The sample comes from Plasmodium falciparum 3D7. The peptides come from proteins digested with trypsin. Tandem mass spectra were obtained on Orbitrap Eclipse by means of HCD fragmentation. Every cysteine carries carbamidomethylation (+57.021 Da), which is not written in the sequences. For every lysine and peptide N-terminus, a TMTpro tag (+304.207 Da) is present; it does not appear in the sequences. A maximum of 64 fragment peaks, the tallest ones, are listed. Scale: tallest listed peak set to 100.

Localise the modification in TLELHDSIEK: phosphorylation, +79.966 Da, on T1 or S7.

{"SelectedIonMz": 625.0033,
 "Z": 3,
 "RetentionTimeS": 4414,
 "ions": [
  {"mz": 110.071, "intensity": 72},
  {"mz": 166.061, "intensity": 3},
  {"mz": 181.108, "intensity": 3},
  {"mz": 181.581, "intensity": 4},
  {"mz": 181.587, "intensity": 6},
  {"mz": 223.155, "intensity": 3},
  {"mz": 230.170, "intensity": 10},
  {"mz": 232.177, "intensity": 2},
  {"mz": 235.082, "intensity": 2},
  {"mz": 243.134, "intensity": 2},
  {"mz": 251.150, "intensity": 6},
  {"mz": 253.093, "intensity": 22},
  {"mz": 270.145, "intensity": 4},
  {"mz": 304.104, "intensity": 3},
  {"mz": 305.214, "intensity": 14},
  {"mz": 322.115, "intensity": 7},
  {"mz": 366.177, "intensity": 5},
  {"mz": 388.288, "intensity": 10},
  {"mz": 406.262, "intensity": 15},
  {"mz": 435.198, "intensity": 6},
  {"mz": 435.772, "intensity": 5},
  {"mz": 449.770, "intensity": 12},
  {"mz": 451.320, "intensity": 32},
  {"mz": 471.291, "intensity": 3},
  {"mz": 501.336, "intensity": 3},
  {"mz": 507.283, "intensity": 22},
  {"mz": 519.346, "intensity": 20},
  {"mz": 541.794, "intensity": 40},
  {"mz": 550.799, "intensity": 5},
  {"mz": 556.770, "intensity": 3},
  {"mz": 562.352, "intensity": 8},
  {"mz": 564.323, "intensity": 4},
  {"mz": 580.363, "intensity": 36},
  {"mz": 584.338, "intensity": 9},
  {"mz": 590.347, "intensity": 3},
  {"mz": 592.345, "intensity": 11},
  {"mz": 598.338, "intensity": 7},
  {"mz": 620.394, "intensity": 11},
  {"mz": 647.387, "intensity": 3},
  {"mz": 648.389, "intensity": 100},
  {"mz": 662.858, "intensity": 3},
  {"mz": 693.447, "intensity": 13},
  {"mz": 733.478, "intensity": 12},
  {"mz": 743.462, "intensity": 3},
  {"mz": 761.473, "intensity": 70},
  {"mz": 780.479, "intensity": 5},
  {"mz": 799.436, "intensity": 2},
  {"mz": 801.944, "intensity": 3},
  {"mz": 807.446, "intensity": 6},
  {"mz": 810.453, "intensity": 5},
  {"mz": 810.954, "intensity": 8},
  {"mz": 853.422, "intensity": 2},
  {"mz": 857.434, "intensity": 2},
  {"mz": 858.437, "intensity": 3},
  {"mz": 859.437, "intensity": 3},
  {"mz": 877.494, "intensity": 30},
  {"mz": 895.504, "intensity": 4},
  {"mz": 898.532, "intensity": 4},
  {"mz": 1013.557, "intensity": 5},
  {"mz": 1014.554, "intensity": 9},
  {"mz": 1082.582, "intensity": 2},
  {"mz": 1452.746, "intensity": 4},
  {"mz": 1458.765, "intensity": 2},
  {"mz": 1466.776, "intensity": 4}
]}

The answer is S7, corresponding to TLELHDS(+79.97)IEK. The ions b6^2+ at 507.283, b3 at 648.389 and b4 at 761.473 fit S7 and not T1.

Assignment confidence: confident
Annotated peaks:
  648.389 b3
  110.071 H immonium
  761.473 b4
  541.794 b7-H3PO4^2+
  580.363 y2
  451.320 y1
  877.494 y5-H3PO4
  507.283 b6^2+
  253.093 internal-HD
  519.346 b2
  406.262 b1
  305.214 tag ion
  693.447 y3
  733.478 a4
  449.770 b5^2+
  620.394 a3
  592.345 precursor-H3PO4^3+
  1014.554 y6-H3PO4
  562.352 y2-H2O
  598.338 b8-H3PO4^2+
  251.150 internal-LH
  366.177 internal-LHD
  1013.557 b6
  898.532 b5
  564.323 y7-H3PO4^2+
  556.770 y6^2+
  501.336 b2-H2O
  223.155 internal-LH-CO
  662.858 b9-H3PO4^2+
  743.462 b4-H2O
  1082.582 b7-H3PO4
  243.134 internal-LE